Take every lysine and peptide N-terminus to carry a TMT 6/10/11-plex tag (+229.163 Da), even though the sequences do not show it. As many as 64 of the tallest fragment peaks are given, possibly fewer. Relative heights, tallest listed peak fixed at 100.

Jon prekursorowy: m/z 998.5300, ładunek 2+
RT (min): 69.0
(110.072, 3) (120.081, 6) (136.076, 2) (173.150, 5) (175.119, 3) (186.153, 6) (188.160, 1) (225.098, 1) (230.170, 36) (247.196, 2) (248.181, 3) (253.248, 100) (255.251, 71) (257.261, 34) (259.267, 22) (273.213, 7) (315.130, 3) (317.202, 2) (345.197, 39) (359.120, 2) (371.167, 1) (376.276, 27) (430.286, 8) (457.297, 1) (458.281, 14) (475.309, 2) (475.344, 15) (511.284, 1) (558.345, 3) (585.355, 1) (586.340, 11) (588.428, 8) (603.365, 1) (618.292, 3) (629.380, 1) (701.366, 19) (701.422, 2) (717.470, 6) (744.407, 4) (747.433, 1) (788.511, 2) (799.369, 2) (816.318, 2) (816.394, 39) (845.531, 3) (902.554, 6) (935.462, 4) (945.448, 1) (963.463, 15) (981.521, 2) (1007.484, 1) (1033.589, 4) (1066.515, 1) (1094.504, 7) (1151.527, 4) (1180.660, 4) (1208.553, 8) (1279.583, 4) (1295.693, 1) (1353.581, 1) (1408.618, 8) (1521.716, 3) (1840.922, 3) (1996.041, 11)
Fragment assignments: y1 +K 376.276 | y2 +V 475.344 | y3 +I 588.428 | y4 +E 717.470 | y5 +A 788.511 | y6 +G 845.531 | y7 +G 902.554 | y8 +M 1033.589 | y9 +F 1180.660 | y10 +D 1295.693 | b1 +D 345.197 | b2 +L 458.281 | b3 +Q 586.340 | b4 +D 701.366 | b5 +D 816.394 | b6 +F 963.463 | b7 +M 1094.504 | b8 +G 1151.527 | b9 +G 1208.553 | b10 +A 1279.583 | b11 +E 1408.618 | b12 +I 1521.716 | b5-NH3 799.369 | b6-H2O 945.448 | a1 317.202 | a2 430.286 | a3 558.345 | a6 935.462 | precursor 1996.041 | internal-GGAE 315.130 | internal-QDD 359.120 | immonium F 120.081 | whole tag 230.170
Proposed peptides:
1) DLQDDFMGGAEIVK, 0.99
PTMs: only the fixed ones | Precursor mass error: +3.3 ppm | Matched intensity: 53% | Cleavages seen: 13 of 13 | Precursor neutral mass: 1995.045 Da

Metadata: Taxon: Lathyrus oleraceus subsp. oleraceus. The sample: material: seed protein isolate. Digestion was done with trypsin. Tandem mass spectra were obtained on Q Exactive.